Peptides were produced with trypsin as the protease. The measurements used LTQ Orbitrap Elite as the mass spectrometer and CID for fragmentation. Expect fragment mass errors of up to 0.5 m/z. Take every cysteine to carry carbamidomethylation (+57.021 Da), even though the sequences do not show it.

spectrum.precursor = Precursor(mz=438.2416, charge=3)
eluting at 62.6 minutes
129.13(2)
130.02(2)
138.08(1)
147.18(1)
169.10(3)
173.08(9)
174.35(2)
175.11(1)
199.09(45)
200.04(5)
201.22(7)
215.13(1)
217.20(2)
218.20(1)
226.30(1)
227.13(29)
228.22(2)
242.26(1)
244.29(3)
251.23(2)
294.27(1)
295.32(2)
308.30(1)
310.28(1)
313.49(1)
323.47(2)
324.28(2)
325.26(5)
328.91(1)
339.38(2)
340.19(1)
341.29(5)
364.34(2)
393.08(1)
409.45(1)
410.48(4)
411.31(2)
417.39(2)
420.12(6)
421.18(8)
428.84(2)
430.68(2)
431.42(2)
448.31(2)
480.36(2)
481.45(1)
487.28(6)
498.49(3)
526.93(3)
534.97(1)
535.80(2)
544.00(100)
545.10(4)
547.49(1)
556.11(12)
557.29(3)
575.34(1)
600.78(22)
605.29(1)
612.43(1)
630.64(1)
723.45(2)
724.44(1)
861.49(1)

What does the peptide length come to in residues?
12 residues.

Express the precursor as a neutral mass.
A neutral mass of 1311.703 Da follows from (m/z − 1.00728) × 3.

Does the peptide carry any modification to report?
No modifications to list.

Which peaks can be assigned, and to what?
430.68 → y8^2+
487.28 → y9^2+
544.00 → y10^2+
600.78 → y11^2+
227.13 → b2
417.39 → b8^2+
201.22 → y2-NH3
199.09 → a2

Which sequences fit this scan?
LLLLHGADMMAK
Estimated probability: 99%

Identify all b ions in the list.
b2 and b8.